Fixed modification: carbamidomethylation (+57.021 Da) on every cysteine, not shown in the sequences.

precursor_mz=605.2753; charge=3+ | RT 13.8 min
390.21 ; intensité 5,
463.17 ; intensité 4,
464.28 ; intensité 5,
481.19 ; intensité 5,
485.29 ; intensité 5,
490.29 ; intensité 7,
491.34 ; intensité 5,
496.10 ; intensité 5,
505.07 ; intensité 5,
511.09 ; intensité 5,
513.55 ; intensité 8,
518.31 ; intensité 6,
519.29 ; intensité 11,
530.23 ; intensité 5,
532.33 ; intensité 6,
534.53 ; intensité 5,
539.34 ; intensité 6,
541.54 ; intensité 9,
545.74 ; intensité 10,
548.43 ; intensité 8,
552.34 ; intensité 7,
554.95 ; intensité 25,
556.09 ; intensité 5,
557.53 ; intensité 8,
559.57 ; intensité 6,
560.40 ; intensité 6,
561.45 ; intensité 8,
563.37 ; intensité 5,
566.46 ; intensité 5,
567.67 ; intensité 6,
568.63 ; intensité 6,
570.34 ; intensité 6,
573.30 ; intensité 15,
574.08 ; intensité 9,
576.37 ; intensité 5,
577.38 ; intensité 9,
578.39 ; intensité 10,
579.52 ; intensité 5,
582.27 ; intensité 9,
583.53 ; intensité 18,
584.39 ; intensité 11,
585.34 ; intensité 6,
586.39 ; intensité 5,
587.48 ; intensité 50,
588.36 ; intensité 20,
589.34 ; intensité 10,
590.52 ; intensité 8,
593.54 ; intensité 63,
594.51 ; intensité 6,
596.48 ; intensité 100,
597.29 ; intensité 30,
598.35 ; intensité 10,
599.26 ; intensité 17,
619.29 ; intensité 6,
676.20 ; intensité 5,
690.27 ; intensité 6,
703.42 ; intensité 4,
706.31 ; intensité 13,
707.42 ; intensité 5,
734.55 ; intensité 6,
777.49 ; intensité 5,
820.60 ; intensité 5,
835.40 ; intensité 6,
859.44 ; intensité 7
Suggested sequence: VHNLPESDSESTQNEK 0.99
Mods: none | Formula: C73H116N22O32 | Calculated monoisotopic mass: 1812.8126 Da | Precursor mass error: -4.7 ppm | Share of listed intensity explained: 16% | Backbone bonds with an ion: 9 of 15 | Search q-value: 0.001 | Measured neutral mass: 1812.804 Da
Annotation: y3 at 390.21, b4 at 464.28, y4 at 518.31, y9++ at 519.29, b10-H2O++ at 545.74, b10++ at 554.95, b5 at 561.45, y5 at 619.29, b6 at 690.27, y6 at 706.31, y6 13C at 707.42, b7 at 777.49, y7 at 835.40

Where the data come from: Recorded for this sample: run type: standard; material: synthetic tryptic peptide pool. Note that the data were acquired on Orbitrap Fusion ETD with CID fragmentation. The fragment scans are low resolution (about ±0.5 m/z). The sample consists of synthetic peptides.